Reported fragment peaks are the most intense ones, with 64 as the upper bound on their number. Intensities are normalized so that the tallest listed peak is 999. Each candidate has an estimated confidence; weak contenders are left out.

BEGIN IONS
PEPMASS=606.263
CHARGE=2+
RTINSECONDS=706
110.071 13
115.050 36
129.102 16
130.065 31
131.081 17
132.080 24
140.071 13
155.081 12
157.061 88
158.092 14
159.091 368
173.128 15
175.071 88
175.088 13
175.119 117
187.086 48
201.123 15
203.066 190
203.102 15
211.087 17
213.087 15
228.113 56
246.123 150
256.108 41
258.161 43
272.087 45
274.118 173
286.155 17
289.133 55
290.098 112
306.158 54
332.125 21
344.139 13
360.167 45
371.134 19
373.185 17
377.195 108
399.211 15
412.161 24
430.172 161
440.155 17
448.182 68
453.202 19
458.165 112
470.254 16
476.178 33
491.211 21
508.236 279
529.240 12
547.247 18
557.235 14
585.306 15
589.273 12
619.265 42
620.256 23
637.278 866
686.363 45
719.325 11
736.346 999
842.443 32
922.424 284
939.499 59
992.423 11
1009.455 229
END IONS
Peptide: SDSWVEMAMR
ID confidence: 99%
Close rivals: -
PTMs: none; Formula: C50H78N14O17S2; Monoisotopic mass: 1210.5111 Da; Bonds covered: 8 of 9; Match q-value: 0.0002; Stretches of unproven order: S1-D2
Peak assignments: 158.09 [y1-NH3]; 159.09 [immonium W]; 175.07 [a2]; 175.12 [y1]; 203.07 [b2]; 246.12 [internal SW-CO]; 256.11 [internal SW-H2O]; 258.16 [internal WV-CO]; 272.09 [b3-H2O]; 274.12 [internal SW]; 286.16 [internal WV]; 289.13 [y2-NH3]; 290.10 [b3]; 306.16 [y2]; 332.13 [internal EMA]; 360.17 [y3-NH3]; 373.19 [internal SWV]; 377.20 [y3]; 448.18 [a4]; 453.20 [y7-NH3(2+)]; 458.17 [b4-H2O]; 476.18 [b4]; 491.21 [y4-NH3]; 508.24 [y4]; 557.24 [b5-H2O]; 619.27 [y5-H2O]; 620.26 [y5-NH3]; 637.28 [y5]; 719.33 [y6-NH3]; 736.35 [y6]; 922.42 [y7]; 992.42 [y8-NH3]; 1009.46 [y8]

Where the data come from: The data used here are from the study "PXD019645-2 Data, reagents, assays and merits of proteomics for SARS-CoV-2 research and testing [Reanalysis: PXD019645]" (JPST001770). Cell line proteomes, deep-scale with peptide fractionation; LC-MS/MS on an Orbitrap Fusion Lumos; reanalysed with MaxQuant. Peptides were produced with trypsin as the protease. The data come from Orbitrap Fusion Lumos.